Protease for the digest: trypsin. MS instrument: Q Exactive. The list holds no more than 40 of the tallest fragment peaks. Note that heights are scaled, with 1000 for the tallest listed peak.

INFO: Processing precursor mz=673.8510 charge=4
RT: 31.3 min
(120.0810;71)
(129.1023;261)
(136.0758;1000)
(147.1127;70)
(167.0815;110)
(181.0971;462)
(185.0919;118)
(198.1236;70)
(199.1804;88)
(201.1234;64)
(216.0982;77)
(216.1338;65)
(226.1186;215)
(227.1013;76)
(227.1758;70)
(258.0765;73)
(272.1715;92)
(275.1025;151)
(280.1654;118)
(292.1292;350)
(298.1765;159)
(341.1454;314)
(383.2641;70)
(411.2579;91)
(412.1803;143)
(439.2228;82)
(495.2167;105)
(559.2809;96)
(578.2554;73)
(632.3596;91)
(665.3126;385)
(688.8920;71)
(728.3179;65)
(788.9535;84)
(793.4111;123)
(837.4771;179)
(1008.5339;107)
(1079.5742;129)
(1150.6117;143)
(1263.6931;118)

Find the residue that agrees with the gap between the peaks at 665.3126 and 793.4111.
The spacing comes out at 128.0985. That corresponds to lysine (K), residue mass 128.0950.

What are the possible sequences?
YQPQDATTNPSLILAASKKPEYEK, confident

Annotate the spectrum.
mz,ion
129.1023,y1-H2O
136.0758,Y immonium
147.1127,y1
167.0815,internal PS-H2O
185.0919,internal PS
198.1236,internal QP-CO
199.1804,internal LI-CO
201.1234,internal SL
216.0982,internal TN
216.1338,internal SK
226.1186,internal QP
227.1013,internal PE
227.1758,internal LI
275.1025,b2-NH3
280.1654,internal PSL-H2O
292.1292,b2
298.1765,internal PSL
341.1454,internal PQD
411.2579,internal PSLI
412.1803,internal PQDA
439.2228,y3
665.3126,y5
688.8920,y12 2+
788.9535,y14 2+
793.4111,y6
837.4771,y15 2+
1008.5339,y8
1079.5742,y9
1150.6117,y10
1263.6931,y11

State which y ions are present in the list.
y1, y3, y5, y6, y8, y9, y10, y11, y12, y14 and y15.

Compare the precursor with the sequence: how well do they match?
With a calculated m/z of 673.8512, the error comes to -0.2 ppm.